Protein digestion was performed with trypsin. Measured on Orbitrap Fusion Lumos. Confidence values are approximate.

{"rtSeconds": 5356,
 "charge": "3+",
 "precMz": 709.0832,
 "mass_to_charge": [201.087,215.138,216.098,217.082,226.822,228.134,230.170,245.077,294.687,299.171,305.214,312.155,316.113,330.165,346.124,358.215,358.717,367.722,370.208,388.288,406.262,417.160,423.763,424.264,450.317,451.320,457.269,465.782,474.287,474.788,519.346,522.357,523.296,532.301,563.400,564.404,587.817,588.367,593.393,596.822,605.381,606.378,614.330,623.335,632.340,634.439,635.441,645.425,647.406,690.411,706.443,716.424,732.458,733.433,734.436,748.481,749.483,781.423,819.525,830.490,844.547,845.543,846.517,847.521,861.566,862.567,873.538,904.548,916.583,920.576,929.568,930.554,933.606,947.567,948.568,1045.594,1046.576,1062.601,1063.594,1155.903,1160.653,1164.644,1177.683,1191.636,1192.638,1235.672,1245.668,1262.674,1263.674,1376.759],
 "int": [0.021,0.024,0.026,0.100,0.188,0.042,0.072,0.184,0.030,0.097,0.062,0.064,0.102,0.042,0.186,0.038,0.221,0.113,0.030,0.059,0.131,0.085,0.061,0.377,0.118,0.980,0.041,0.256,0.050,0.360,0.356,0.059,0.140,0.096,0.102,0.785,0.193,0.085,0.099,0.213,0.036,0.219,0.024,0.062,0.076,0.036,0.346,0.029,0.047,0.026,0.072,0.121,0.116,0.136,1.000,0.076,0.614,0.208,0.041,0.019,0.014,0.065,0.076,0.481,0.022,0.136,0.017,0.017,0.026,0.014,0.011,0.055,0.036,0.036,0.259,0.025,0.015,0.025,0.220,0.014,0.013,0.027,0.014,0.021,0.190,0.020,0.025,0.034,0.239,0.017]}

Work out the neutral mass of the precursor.
The neutral mass is 2124.228 Da, from (m/z − 1.00728) × 3.

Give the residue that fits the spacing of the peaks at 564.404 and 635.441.
The two peaks differ by 71.037; this matches alanine (A), residue mass 71.037.

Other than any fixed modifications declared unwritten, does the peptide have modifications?
Yes: a TMTpro tag on the N-terminus and a TMTpro tag on K14.

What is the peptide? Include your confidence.
(tmtpro)-TISQLTDEAINALK(tmtpro)
Reliability: fairly high
Runners-up: (tmtpro)-TLSQLTDEAINALK(tmtpro), very low

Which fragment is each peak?
  201.087 int. EA
  215.138 int. LT
  216.098 int. SQ
  217.082 int. TD
  228.134 int. IN
  245.077 int. DE
  299.171 int. AIN
  305.214 tag ion
  312.155 int. LTD-H2O
  316.113 int. DEA
  330.165 int. LTD
  346.124 int. TDE
  370.208 int. AINA
  406.262 b1
  417.160 int. TDEA
  451.320 y1
  519.346 b2
  564.404 y2
  588.367 b3-H2O
  606.378 b3
  635.441 y3
  706.443 a4
  716.424 b4-H2O
  732.458 y4-NH3
  734.436 b4
  749.483 y4
  819.525 a5
  830.490 b5-NH3
  845.543 y5-NH3
  847.521 b5
  862.567 y5
  916.583 y6-NH3
  920.576 a6
  930.554 b6-H2O
  933.606 y6
  948.568 b6
  1046.576 b7-NH3
  1063.594 b7
  1160.653 y8-NH3
  1164.644 a8
  1177.683 y8
  1192.638 b8
  1235.672 a9
  1245.668 b9-H2O
  1263.674 b9
  1376.759 b10

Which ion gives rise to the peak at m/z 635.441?
Assignment for m/z 635.441: y3, i.e. the last 3 residues (ALK), charge 1+.